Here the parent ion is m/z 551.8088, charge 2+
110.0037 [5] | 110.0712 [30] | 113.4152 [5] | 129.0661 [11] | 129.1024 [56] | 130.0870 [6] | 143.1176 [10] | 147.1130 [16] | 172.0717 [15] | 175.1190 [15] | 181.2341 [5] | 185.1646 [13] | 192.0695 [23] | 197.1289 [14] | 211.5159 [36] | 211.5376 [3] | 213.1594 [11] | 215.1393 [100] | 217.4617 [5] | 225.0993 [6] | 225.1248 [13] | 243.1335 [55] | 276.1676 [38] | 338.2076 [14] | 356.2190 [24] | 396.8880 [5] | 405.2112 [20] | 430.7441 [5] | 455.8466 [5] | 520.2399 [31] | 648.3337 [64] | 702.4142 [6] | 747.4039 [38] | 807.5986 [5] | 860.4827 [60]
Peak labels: 175.1190: y1, 185.1646: internal LV-CO, 213.1594: internal LV, 215.1393: a2, 225.1248: b2-H2O, 243.1335: b2, 276.1676: y2, 338.2076: b3-H2O, 356.2190: b3, 405.2112: y3, 430.7441: y7++, 520.2399: y4, 648.3337: y5, 747.4039: y6, 860.4827: y7
Putative peptide: EILVKDETR [0.99]
Molecular formula: C47H83N13O17 | Monoisotopic mass: 1101.6030 Da | Precursor mass error: +0.1 ppm | Explained intensity: 65% | Protein: 23S rRNA (guanosine(2553)-2'-O)-methyltransferase RlmP (rlmP, P94538) | Protein's organism: Bacillus subtilis | Measured neutral mass: 1101.603 Da

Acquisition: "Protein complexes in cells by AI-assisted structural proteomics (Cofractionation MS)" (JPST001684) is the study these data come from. organism=Bacillus subtilis subsp. subtilis str. 168. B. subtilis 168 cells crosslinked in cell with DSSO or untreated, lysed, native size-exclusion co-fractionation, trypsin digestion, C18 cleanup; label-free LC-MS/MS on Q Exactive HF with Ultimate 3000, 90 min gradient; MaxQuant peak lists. The sample: strain: 168. Proteins were digested with trypsin.